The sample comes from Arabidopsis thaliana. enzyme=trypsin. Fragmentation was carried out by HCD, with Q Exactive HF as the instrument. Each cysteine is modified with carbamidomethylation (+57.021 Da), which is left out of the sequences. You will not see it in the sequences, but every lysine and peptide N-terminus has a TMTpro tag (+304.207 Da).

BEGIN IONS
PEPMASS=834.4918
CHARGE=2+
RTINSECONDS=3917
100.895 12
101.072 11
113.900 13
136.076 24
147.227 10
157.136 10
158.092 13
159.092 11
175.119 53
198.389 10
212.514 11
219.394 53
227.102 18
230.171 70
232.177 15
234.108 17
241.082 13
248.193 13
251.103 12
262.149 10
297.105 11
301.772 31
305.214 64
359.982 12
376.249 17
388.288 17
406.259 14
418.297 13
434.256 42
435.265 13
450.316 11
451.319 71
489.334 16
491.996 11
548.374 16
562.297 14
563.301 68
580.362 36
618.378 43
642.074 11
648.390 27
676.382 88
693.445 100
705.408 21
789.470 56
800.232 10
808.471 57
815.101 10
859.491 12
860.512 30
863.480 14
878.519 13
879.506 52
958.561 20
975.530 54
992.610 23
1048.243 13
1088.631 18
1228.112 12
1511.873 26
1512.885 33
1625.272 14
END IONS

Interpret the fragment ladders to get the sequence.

The precursor, m/z 834.4918 with charge state 2+, has neutral mass 1666.969 Da.

y series (read from the C-terminus; start 19.018, water plus a proton):
y1 451.319: +432.301 = K(+304.21)
y2 580.362: +129.043 = E
y3 693.445: +113.083 = L/I
y4 808.471: +115.026 = perhaps D
y5 879.506: +71.035 = A
Whole peptide (MH+) minus the last y ion: 788.47 = an unassigned stretch

The b series is read from the N-terminus and starts from a proton (1.007):
b1 434.256: +433.249 = E with the terminal +304.21
b2 563.301: +129.045 = E
b3 676.382: +113.081 = L/I
b4 789.470: +113.088 = L/I
b5 860.512: +71.042 = A
b6 975.530: +115.018 = perhaps D
Step from the last b ion to MH+ less water: 674.44 = an unassigned stretch

Together the steps give EELLA<115.018>LEK, with each open stretch written as its mass. I and L are not distinguished.

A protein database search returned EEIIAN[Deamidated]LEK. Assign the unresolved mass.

N[Deamidated] accounts for the 115.018 gap (calc. 115.027).
The whole peptide comes to 1666.964 Da, against 1666.969 measured.

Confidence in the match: very high
Marked peaks: {"451.319": "y1", "580.362": "y2", "693.445": "y3", "808.471": "y4", "879.506": "y5", "434.256": "b1", "563.301": "b2", "676.382": "b3", "789.470": "b4", "860.512": "b5", "975.530": "b6", "406.259": "a1", "648.390": "a3", "305.214": "cleaved tag"}